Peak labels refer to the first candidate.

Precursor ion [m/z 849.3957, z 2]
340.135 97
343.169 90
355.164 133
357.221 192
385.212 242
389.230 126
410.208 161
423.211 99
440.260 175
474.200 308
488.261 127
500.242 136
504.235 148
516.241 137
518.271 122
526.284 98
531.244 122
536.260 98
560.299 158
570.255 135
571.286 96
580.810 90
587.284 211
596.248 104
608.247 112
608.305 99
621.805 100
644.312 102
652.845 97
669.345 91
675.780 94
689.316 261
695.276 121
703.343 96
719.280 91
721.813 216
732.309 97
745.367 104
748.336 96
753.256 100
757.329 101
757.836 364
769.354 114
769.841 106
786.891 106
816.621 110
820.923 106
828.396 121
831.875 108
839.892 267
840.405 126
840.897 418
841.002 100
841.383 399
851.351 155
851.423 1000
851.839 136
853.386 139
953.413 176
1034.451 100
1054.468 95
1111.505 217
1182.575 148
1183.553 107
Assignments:
504.235	y4
689.316	y6
953.413	y8
1054.468	y9
1111.505	y10
721.813	y13++
757.329	y14++
385.212	b4
516.241	b5
587.284	b6
644.312	b7
745.367	b8
748.336	y14-H2O++
828.396	b9-H2O
840.405	prec-H2O++
840.897	prec-NH3++
Sequence: AIAEMAGTTYGQDNQK
Est. probability: 0.99
Mods: none
Bond coverage: 9 of 15
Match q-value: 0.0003
Source protein: Alanine--tRNA ligase (alaS, A0A5C6L766)
Observed mass: 1696.777 Da

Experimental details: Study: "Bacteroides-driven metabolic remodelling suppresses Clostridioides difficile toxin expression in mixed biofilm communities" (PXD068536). The sample originates from Phocaeicola dorei CL02T00C15. Sample conditions: strain: CL02T00C15; medium: SAB+ broth. Digestion of the proteins employed trypsin. Instrument of acquisition: timsTOF Pro.